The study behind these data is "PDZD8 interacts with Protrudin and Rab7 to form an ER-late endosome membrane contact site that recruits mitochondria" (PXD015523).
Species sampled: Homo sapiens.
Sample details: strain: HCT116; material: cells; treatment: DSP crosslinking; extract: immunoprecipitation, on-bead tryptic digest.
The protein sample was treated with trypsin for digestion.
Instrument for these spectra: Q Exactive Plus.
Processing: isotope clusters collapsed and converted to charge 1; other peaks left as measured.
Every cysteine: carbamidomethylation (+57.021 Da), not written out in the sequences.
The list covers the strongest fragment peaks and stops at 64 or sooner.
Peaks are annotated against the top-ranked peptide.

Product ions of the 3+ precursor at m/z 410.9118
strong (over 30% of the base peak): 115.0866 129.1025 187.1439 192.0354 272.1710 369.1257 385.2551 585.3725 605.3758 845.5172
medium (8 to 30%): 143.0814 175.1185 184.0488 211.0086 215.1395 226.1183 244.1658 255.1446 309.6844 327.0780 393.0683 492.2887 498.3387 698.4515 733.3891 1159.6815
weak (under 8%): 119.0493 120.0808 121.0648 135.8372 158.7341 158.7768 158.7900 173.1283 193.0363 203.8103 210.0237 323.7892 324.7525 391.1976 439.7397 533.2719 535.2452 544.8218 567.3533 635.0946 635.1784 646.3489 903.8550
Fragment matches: 175.12 y1, 272.17 y2, 385.26 y3, 498.34 y4, 585.37 y5, 698.45 y6, 845.52 y7, 544.82 y9 2+, 1159.68 y10, 143.08 b2, 533.27 b5, 646.35 b6, 733.39 b7, 255.14 y2-NH3, 567.35 y5-H2O, 115.09 a2, 391.20 internal-DKF, 120.08 immonium F
Call: AADKFLSLIPR
Confidence in the match: 0.99
Mods: none
Chemical formula: C57H95N15O15
Mass error: +0.3 ppm
Intensity explained: 46%